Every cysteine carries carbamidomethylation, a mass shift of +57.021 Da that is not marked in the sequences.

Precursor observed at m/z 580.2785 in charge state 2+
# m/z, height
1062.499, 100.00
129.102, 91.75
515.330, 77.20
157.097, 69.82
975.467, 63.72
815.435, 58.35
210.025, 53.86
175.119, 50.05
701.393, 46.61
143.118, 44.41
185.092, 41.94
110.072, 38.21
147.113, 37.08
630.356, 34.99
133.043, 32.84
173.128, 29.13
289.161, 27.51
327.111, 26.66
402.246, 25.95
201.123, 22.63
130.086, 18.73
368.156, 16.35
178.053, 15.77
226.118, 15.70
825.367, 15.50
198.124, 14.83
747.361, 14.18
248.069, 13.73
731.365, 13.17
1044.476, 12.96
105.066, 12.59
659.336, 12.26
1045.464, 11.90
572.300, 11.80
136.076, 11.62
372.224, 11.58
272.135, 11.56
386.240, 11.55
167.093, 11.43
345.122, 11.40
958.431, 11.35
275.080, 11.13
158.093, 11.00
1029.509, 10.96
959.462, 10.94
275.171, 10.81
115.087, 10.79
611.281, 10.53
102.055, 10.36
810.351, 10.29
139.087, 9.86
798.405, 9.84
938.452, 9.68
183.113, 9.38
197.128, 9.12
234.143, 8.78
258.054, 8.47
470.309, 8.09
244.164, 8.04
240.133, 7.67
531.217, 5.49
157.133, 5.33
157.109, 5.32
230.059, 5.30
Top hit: PSCNADLINR
Confidence: 99%
Modified residues: only the fixed ones
Calculated mass: 1158.5452 Da
Error: -2.3 ppm
Cleavages seen: 9 of 9
Protein match: Voltage-dependent calcium channel subunit alpha-2/delta-1 (CACNA2D1, P54289)
Peak assignments: 175.119 -> y_1, 289.161 -> y_2, 402.246 -> y_3, 515.330 -> y_4, 630.356 -> y_5, 701.393 -> y_6, 815.435 -> y_7, 975.467 -> y_8, 1062.499 -> y_9, 185.092 -> b_2, 345.122 -> b_3, 157.109 -> y_1-H2O, 158.093 -> y_1-NH3, 272.135 -> y_2-NH3, 798.405 -> y_7-NH3, 958.431 -> y_8-NH3, 1045.464 -> y_9-NH3, 327.111 -> b_3-H2O, 157.097 -> a_2, 230.059 -> SC-H2O internal, 248.069 -> SC internal, 275.080 -> CN internal, 133.043 -> imm(C(cam))

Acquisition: The origin of the sample is Homo sapiens. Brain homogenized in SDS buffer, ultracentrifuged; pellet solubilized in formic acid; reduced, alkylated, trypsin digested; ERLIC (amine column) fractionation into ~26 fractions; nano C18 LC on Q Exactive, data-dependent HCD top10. Sample details: run type: fraction series; material: post-mortem brain tissue; clinical group: dementia; fraction: ERLIC fraction 06. Fragmentation: HCD.